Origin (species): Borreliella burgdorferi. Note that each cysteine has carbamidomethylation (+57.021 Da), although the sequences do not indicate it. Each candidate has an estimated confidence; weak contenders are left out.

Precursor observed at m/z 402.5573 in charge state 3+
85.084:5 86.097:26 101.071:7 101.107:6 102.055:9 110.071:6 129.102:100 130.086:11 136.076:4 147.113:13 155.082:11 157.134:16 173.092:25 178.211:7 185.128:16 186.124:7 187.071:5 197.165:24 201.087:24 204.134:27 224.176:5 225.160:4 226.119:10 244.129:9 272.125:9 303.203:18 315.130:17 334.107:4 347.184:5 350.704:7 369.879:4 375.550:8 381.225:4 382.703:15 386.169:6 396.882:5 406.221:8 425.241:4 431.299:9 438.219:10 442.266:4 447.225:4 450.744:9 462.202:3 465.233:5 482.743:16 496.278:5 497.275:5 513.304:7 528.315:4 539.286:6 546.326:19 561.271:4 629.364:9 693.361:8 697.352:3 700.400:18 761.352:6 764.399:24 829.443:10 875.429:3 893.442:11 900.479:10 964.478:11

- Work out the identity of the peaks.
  [(86.097, "Imm-L/I"), (101.107, "a1"), (102.055, "Imm-E"), (129.102, "y1-H2O"), (130.086, "y1-NH3"), (147.113, "y1"), (186.124, "y2-H2O"), (204.134, "y2"), (224.176, "b2-H2O"), (225.160, "b2-NH3"), (272.125, "int(AEA)"), (303.203, "y3"), (334.107, "int(AM(+15.99)D)"), (347.184, "y6^2"), (350.704, "y7-CH4SO^2"), (381.225, "precursor-CH4SO^3"), (382.703, "y7^2"), (396.882, "precursor-NH3^3"), (425.241, "b4-NH3"), (431.299, "y4"), (438.219, "y8-H2O^2"), (442.266, "b4"), (447.225, "y8^2"), (450.744, "y9-CH4SO^2"), (462.202, "int(AM(+15.99)DK)"), (482.743, "y9^2"), (496.278, "b5-NH3"), (513.304, "b5"), (528.315, "y5-H2O"), (539.286, "y10^2"), (546.326, "y5"), (629.364, "y6-CH4SO"), (693.361, "y6"), (700.400, "y7-CH4SO"), (764.399, "y7"), (829.443, "y8-CH4SO"), (875.429, "y8-H2O"), (893.442, "y8"), (900.479, "y9-CH4SO"), (964.478, "y9")]

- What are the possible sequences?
  #1 KIAEAM(+15.99)DKVGK	99%

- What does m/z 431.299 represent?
  m/z 431.299, ion y4, the last 4 residues (KVGK), charge 1+.

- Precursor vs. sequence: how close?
  Error in ppm: +1.3 (calculated m/z 402.5568).